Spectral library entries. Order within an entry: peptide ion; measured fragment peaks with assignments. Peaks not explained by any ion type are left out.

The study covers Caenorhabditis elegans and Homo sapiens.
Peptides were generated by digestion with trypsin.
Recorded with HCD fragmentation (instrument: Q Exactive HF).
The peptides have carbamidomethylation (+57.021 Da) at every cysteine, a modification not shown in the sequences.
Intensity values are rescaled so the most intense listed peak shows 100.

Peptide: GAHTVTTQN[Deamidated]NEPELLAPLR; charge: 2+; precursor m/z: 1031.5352
1796.962; 27 [y16]
1695.883; 41 [y15]
1596.818; 97 [y14]
1579.804; 9 [y14-NH3]
1495.764; 40 [y13]
1394.713; 33 [y12]
1377.692; 21 [y12-NH3]
1266.670; 80 [y11]
1249.636; 13 [y11-NH3]
1154.503; 14 [b11]
1151.645; 100 [y10]
1037.614; 10 [y9]
1023.034; 24 [prec-NH3²⁺]
1022.516; 21 [prec-H2O²⁺]
994.503; 9 [y18-NH3²⁺]
967.506; 15 [y17²⁺]
958.493; 15 [y17-H2O²⁺]
911.421; 11 [b9]
908.562; 58 [y8]
778.390; 10 [b8-H2O]
682.460; 16 [y6]
650.324; 20 [b7-H2O]
569.379; 13 [y5]
567.287; 16 [b6]
549.276; 24 [b6-H2O]
466.240; 43 [b5]
456.295; 28 [y4]
448.231; 80 [b5-H2O]
438.247; 14 [a5]
385.256; 40 [y3]
368.230; 11 [y3-NH3]
367.172; 95 [b4]
349.162; 58 [b4-H2O]
339.176; 11 [a4]
266.125; 91 [b3]
248.114; 41 [b3-H2O]
239.113; 33 [internal-HT]
238.132; 9 [a3]
221.104; 9 [internal-HT-H2O]
211.144; 8 [internal-PL]
201.122; 10 [internal-TV]
175.119; 52 [y1]
158.091; 9 [y1-NH3]
ID confidence: near certain, 99%

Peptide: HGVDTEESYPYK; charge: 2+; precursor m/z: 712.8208
1287.574; 10 [y11]
1018.410; 13 [b9]
1000.403; 13 [b9-H2O]
855.353; 9 [b8]
837.345; 8 [b8-H2O]
703.819; 12 [prec-H2O²⁺]
639.275; 8 [b6]
407.229; 47 [y3]
310.177; 21 [y2]
276.145; 9 [b3-H2O]
195.090; 26 [b2]
147.113; 59 [y1]
136.076; 45 [imm Y]
130.087; 31 [y1-NH3]
129.103; 63 [y1-H2O]
110.072; 100 [imm H]
102.055; 13 [imm E]
ID confidence: near certain, 99%